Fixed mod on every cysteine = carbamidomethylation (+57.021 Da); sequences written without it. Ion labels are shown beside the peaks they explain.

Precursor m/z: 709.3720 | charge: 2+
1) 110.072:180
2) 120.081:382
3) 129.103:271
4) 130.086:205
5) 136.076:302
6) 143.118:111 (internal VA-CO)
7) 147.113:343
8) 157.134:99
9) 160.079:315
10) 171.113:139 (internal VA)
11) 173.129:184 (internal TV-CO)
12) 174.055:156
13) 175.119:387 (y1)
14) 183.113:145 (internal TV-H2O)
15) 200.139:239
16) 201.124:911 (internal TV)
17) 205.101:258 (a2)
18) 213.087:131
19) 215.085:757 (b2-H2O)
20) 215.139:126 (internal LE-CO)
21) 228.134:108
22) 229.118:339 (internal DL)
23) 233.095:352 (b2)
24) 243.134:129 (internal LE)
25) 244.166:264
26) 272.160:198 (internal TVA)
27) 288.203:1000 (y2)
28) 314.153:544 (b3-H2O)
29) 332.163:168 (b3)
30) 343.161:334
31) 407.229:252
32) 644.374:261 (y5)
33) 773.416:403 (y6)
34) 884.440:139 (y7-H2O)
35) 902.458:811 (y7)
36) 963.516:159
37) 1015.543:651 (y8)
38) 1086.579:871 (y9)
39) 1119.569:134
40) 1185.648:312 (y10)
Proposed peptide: MTVALEELQDLR
Certainty: near certain, 99%
Modified residues: none; Molecular formula: C60H104N16O21S; Error: +0.8 ppm; Intensity explained: 70%; Bond coverage: 8 of 11; Observed mass: 1416.729 Da; Order not shown by the fragments: M1-T2, L8-D10

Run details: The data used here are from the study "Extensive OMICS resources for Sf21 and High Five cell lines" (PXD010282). The study's record names Spodoptera frugiperda and Trichoplusia ni. Sample conditions: strain: Sf21; material: cells; extract: tryptic peptides, high pH reversed-phase prefractionated; method: MaxQuant Andromeda peak list, HCD FTMS. The protease used was trypsin. Fragments with a clear isotope pattern were recalculated as singly charged ions.